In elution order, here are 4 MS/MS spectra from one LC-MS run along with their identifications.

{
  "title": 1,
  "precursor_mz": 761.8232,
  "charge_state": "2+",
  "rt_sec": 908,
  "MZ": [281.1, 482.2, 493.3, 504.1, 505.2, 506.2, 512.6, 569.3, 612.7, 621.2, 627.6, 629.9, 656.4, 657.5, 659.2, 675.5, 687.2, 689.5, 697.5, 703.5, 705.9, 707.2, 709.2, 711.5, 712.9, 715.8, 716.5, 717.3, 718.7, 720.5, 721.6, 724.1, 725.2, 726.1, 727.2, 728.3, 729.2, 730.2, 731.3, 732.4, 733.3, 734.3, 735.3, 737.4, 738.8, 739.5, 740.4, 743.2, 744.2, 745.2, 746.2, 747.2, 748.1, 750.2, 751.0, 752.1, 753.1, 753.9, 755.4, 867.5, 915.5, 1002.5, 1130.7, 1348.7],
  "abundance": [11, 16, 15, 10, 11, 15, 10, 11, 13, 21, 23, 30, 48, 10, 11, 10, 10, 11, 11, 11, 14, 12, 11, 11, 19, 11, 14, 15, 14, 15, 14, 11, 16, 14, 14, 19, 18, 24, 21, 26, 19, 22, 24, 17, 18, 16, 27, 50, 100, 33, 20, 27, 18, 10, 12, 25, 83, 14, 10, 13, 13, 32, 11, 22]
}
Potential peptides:
1. TYQQSC(cam)VSSC(triox)RR | strong
Precursor mass error: +1.2 ppm
Bonds covered: 10 of 11
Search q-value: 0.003
What each peak is:
  482.2 y3
  569.3 y4
  656.4 y5
  755.4 y6
  915.5 y7
  1002.5 y8
  1130.7 y9
  629.9 y10^2
  711.5 y11^2
  867.5 b7
  1348.7 b11
  737.4 y6-18
  493.3 a4
  753.1 parent-18^2
  657.5 y5+i

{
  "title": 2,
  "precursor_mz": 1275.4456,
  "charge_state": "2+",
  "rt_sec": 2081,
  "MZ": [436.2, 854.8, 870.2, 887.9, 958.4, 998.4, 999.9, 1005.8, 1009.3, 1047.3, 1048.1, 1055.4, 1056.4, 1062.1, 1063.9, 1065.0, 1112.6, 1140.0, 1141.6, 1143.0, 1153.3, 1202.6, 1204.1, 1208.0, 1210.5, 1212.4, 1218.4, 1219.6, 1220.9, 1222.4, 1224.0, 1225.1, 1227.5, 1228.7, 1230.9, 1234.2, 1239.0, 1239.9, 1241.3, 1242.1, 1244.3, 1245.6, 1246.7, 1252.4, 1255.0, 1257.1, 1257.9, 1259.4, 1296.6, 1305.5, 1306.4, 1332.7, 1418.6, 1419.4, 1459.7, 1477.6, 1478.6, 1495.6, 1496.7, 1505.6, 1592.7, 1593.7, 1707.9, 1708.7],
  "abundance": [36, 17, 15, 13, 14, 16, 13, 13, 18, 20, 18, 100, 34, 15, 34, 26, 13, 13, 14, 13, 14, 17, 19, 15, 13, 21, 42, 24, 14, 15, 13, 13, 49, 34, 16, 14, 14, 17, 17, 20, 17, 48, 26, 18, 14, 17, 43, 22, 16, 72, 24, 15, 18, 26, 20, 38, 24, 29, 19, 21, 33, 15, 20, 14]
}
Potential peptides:
1. TGSC(cam)C(cam)GSTFSSLSYGGGC(cam)C(cam)QPC(cam)C(cam) | strong
Precursor mass error: -3.0 ppm
Bonds covered: 8 of 22
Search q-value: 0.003
What each peak is:
  436.2 y3
  998.4 y8
  1055.4 y9
  1218.4 y10
  1305.5 y11
  1418.6 y12
  1505.6 y13
  1592.7 y14
  958.4 b9
  1245.6 b12
  1332.7 b13
  1495.6 b14
  1227.5 b12-18
  1477.6 b14-18
  1056.4 y9+i
  1228.7 b12-18+i
  1246.7 b12+i
  1306.4 y11+i
  1478.6 b14-18+i
  1496.7 b14+i
  1593.7 y14+i

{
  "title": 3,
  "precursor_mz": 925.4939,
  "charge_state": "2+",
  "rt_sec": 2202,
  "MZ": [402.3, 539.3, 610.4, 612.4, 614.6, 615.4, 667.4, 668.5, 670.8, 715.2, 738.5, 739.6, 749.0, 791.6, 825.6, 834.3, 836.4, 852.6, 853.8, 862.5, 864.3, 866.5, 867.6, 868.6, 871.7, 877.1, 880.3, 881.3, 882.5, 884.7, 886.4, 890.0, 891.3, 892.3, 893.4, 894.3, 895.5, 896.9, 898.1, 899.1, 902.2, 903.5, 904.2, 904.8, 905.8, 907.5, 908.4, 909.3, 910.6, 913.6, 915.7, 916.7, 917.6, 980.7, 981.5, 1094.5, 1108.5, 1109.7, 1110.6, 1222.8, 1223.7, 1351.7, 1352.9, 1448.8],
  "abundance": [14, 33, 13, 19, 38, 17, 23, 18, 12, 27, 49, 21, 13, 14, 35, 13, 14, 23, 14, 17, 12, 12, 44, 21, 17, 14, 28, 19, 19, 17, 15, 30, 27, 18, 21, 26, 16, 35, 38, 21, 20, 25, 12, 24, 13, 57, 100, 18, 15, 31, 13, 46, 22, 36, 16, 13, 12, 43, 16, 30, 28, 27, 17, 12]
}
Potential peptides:
1. TVNALEIELQ(deam)AQHNLR | strong
2. TVNALEIELQAQ(deam)HNLR | very weak
Precursor mass error: +2.1 ppm
Bonds covered: 10 of 15
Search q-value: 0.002
What each peak is, taking the likeliest candidate:
  402.3 y3
  539.3 y4
  667.4 y5
  738.5 y6
  867.6 y7
  980.7 y8
  1109.7 y9
  1222.8 y10
  1351.7 y11
  825.6 y14^2
  1448.8 b13
  610.4 b6-18
  852.6 b8-18
  916.7 parent-18^2
  739.6 y6+i
  868.6 y7+i
  981.5 y8+i
  1110.6 y9+i
  1223.7 y10+i
  1352.9 y11+i

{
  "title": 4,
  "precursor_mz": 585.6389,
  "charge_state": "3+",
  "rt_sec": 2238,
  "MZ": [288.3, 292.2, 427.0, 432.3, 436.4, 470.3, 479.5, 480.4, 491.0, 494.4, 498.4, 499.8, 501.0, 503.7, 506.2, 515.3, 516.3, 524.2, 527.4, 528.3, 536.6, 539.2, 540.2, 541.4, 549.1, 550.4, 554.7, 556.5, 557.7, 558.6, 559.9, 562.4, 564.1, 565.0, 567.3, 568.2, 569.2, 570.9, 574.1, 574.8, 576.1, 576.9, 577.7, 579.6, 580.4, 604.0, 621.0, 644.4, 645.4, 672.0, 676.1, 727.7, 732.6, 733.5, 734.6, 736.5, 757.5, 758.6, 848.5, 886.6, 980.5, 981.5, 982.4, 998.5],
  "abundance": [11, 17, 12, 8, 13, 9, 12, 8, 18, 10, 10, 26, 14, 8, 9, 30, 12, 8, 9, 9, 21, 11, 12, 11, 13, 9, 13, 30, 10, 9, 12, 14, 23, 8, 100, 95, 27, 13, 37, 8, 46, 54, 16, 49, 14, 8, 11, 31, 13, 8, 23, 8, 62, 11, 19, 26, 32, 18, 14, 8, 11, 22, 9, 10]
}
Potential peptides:
1. (ac)-QLERDNAELENLIR | strong
Precursor mass error: -0.6 ppm
Bonds covered: 9 of 13
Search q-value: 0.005
What each peak is:
  288.3 y2
  515.3 y4
  644.4 y5
  757.5 y6
  886.6 y7
  479.5 y8^2
  536.6 y9^2
  672.0 y11^2
  736.5 y12^2
  998.5 b8
  499.8 b8^2
  556.5 b9^2
  621.0 b10^2
  734.6 b12^2
  498.4 y4-17
  579.6 parent-18^3
  516.3 y4+i
  645.4 y5+i
  758.6 y6+i

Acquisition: The sample derives from Homo sapiens. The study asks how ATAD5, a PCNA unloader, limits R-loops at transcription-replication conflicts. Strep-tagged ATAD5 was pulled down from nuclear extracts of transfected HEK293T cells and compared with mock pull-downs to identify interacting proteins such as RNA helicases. HEK293T nuclear extracts, Strep-Tactin pull-down of Strep-tagII-ATAD5, desthiobiotin elution, SDS-PAGE, in-gel trypsin digestion; EASY-nLC 1200 with PepMap C18 column, Orbitrap Fusion Lumos MS/MS. Conditions of this sample: strain: HEK293T; material: nuclear extract; extract: Strep-Tactin pull-down. Proteolysis was carried out with trypsin. Run on Orbitrap Fusion Lumos, fragmented with CID. MS2 resolution: low (0.5 m/z tolerance).